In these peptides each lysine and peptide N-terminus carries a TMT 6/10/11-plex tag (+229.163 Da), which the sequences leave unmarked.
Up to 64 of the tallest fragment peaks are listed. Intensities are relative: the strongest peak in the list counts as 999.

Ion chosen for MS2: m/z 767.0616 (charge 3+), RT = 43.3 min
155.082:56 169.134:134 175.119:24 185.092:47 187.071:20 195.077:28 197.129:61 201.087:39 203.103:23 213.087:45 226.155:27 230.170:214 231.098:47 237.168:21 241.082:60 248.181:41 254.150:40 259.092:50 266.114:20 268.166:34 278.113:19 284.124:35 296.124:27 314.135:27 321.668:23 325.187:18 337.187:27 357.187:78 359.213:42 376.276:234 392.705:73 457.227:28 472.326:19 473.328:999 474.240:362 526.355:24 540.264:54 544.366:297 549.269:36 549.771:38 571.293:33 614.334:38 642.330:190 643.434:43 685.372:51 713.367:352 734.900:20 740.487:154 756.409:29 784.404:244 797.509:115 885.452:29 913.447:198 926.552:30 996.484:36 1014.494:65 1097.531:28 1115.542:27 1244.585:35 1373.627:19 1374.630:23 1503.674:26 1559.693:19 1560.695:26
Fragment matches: {"y1 +K": 376.276, "y2 +P": 473.328, "y2++": 237.168, "y3 +A": 544.366, "y4 +V": 643.434, "y5 +P": 740.487, "y6 +G": 797.509, "y7 +E": 926.552, "b1 +E": 359.213, "b2 +D": 474.240, "b3 +P": 571.293, "b4 +A": 642.330, "b5 +A": 713.367, "b6 +A": 784.404, "b7 +E": 913.447, "b8 +T": 1014.494, "b9 +T": 1115.542, "b10 +E": 1244.585, "b11 +E": 1373.627, "b13 +EG": 1559.693, "y3-H2O": 526.355, "b8-H2O": 996.484, "b9-H2O": 1097.531, "a4": 614.334, "a5": 685.372, "a6": 756.409, "a7": 885.452, "int(GP)": 155.082, "int(PV-CO)": 169.134, "int(DP-CO)": 185.092, "int(EG)": 187.071, "int(PV)": 197.129, "int(AE)": 201.087, "int(TT)": 203.103, "int(DP)": 213.087, "int(ET)": 231.098, "int(EE-H2O)": 241.082, "int(GPV)": 254.150, "int(EE)": 259.092, "int(PVA)": 268.166, "int(DPA)": 284.124, "int(GPVA)": 325.187, "intact tag": 230.170, "b11 M+1": 1374.630, "b13 M+1": 1560.695}
Peptide call: EDPAAAETTEEEGPVAPK
Probability: 0.99
Modified residues: only the fixed ones
Formula: C93[13C]8H161N21[15N]2O37
Monoisotopic mass: 2298.1633 Da
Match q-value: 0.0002
Source protein: NuA4 complex subunit EAF3 homolog (MRG15, Q9Y0I1)
Protein's organism: Drosophila melanogaster
Residues whose order the peaks leave open: none

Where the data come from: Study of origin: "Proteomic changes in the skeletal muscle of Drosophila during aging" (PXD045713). The sample is from Drosophila melanogaster. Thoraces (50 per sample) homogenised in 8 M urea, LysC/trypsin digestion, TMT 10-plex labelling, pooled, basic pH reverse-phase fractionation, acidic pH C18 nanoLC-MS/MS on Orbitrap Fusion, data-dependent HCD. Conditions of this sample: run type: fraction series; strain: w1118; material: thorax (skeletal muscle), male; mixed conditions: age 1 week and 8 weeks; fraction: 15. Protease: trypsin. The instrument was Orbitrap Fusion, and the fragmentation method was HCD.